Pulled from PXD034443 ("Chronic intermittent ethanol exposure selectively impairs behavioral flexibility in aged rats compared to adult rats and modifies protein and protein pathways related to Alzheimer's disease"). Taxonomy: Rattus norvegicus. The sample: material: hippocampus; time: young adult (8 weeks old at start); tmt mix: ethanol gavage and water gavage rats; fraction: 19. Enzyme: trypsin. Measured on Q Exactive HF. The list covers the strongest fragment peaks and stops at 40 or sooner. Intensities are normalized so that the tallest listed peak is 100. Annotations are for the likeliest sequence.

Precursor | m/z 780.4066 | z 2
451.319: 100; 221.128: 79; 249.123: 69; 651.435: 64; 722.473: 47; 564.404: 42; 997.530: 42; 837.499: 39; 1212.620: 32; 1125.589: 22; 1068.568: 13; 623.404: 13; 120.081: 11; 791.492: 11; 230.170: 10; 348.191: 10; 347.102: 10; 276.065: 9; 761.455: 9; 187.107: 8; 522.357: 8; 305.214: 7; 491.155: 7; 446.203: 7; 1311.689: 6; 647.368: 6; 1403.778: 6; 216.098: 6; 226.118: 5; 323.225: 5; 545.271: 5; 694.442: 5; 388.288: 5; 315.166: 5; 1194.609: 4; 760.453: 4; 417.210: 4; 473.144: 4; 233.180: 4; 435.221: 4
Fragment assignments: 120.081 imm(F), 187.107 internal VS, 216.098 internal SGA, 221.128 a2, 249.123 b2, 276.065 internal C(cam)D, 305.214 tag ion, 315.166 internal VSGA, 347.102 internal AC(cam)D, 348.191 b3, 417.210 b4-H2O, 435.221 b4, 451.319 y1, 545.271 b6-H2O, 564.404 y2, 651.435 y3, 722.473 y4, 837.499 y5, 997.530 y6, 1068.568 y7, 1125.589 y8, 1194.609 y9-H2O, 1212.620 y9, 1311.689 y10
Proposed sequence: TFVSGAC(cam)DASIK(tmtpro)
Chance of being right: 99%
Chemical formula: C61[13C]7H111N15[15N]2O22S
Mass error: +0.0 ppm
Cleavages seen: 10 of 11
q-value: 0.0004